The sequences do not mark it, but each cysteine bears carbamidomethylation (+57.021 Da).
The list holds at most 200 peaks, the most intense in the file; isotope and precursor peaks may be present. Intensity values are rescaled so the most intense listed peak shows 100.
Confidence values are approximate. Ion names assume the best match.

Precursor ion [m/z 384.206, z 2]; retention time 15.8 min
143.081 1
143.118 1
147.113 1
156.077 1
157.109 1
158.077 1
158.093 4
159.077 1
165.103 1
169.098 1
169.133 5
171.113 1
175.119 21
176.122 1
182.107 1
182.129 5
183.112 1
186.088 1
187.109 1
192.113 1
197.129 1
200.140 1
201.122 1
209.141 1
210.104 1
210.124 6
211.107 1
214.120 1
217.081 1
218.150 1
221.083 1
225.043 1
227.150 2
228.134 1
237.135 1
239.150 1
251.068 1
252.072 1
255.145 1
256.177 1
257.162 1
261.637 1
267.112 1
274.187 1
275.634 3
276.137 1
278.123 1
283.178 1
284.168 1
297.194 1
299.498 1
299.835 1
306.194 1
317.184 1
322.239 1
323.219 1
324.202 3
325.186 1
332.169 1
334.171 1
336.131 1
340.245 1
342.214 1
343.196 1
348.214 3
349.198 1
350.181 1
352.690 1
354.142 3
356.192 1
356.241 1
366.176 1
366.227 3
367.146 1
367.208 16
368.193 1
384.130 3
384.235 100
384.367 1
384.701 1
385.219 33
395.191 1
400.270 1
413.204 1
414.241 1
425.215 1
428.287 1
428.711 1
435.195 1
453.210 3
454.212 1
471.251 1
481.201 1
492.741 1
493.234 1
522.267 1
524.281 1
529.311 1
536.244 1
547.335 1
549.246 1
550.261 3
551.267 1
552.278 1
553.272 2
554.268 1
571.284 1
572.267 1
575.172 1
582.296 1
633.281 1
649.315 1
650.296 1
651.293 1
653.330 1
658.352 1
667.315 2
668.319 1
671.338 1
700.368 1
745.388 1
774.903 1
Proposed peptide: no peptide assigned

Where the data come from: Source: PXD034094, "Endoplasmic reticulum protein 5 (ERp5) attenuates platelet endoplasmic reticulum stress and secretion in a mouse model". Origin (species): Mus musculus. Conditions of this sample: genotype: wild type; material: platelet releasate; treatment: thrombin 0.5 U/ml; time: 5 min; sex: male. Digestion of the proteins employed trypsin. The measurements used Q Exactive HF as the mass spectrometer and HCD for fragmentation.